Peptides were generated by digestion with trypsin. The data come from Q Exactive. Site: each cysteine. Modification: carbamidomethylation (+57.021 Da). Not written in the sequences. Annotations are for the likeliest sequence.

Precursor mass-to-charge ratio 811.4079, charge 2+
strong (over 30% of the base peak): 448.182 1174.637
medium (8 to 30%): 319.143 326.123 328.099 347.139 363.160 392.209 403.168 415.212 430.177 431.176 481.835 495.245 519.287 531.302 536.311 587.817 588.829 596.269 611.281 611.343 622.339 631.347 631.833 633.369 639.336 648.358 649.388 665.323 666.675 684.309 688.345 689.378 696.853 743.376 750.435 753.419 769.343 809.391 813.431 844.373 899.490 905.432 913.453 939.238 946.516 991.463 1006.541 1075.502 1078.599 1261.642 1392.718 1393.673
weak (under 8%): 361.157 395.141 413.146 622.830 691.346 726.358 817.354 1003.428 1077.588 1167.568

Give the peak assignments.
y4 536.311 | y5 649.388 | y8 1006.541 | y9 1077.588 | y10 1174.637 | y10++ 587.817 | y11++ 631.347 | y12 1392.718 | y12++ 696.853 | b3 361.157 | b4 448.182 | b8 844.373 | y4-NH3 519.287 | y11-H2O++ 622.339 | y11-NH3++ 622.830 | y12-NH3++ 688.345 | b4-H2O 430.177 | internal QMS 347.139 | internal PADLEL 639.336

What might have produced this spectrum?
TQMSPADLELLFEK [very strong]

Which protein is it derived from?
Mitochondrial proton/calcium exchanger protein (CHLRE_15g639150v5, A0A2K3CWS2), residues 840 to 853.

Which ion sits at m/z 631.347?
It is y11++ at m/z 631.347: the last 11 residues (SPADLELLFEK), charge 2+.